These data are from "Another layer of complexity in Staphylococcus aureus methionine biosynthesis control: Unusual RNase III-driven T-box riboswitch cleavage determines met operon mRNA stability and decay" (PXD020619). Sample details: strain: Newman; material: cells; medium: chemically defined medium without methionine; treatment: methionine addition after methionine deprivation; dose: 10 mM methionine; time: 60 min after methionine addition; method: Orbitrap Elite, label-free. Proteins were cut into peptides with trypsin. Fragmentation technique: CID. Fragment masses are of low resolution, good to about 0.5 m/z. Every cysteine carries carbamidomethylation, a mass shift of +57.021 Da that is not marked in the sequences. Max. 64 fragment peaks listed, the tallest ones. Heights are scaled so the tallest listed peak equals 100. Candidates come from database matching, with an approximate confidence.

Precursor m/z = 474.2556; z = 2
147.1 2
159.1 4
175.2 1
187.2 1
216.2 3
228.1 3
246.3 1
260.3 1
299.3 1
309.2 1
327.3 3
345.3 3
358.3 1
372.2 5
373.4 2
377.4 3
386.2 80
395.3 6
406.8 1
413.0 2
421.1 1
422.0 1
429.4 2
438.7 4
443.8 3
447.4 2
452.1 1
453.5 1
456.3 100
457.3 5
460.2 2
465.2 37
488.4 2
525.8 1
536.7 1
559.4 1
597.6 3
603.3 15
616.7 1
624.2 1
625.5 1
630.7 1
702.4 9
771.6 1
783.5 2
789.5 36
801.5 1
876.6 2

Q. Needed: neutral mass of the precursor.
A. 946.497 Da, where the mass equals 2 times (m/z − 1.00728).

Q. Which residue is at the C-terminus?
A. K (lysine).

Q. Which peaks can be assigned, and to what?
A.
488.4	y_4
603.3	y_5
702.4	y_6
789.5	y_7
395.3	y_7++
876.6	y_8
438.7	y_8++
159.1	b_2
345.3	b_4
460.2	b_5
386.2	y_7-H2O++
228.1	b_3-H2O
327.3	b_4-H2O
465.2	parent-H2O++

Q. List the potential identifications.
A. {"ASSVDDLLK": "99%"}

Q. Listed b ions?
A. b2, b4 and b5.

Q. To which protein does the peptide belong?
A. Serine protease HtrA-like (NWMN_1621, A0A0H3K902), residues 105 to 113.